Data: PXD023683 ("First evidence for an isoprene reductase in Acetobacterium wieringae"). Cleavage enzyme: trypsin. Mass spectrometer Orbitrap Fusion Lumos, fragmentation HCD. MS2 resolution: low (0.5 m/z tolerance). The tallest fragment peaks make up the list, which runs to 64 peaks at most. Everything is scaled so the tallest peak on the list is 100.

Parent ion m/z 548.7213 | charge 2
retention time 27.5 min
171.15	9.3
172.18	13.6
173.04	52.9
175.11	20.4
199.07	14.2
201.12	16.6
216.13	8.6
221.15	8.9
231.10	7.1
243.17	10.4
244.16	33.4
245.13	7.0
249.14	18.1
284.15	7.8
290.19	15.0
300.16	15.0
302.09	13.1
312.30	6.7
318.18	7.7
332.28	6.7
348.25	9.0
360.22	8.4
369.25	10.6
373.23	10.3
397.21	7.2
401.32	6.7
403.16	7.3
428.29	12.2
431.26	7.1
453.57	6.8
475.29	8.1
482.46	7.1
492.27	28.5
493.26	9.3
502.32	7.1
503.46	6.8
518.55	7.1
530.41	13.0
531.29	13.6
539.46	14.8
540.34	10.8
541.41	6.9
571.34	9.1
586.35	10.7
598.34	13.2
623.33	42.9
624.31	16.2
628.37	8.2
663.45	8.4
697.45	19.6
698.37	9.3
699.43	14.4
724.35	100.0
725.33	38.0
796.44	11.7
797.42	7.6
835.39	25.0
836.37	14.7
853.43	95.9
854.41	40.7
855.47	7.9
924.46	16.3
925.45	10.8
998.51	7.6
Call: DGAETM(+15.99)WDR
Confidence in the match: 0.65
Not ruled out: DGAETMW(+15.99)DR (confidence 0.35)
The doubt is over which residue is modified.
Identified fragments (best match): 173.04 -> b2; 175.11 -> y1; 216.13 -> a3; 244.16 -> b3; 290.19 -> y2; 312.30 -> y4^2; 373.23 -> b4; 623.33 -> y4; 624.31 -> y4+i; 724.35 -> y5; 725.33 -> y5+i; 835.39 -> y6-18; 853.43 -> y6; 854.41 -> y6+i; 924.46 -> y7; 925.45 -> y7+i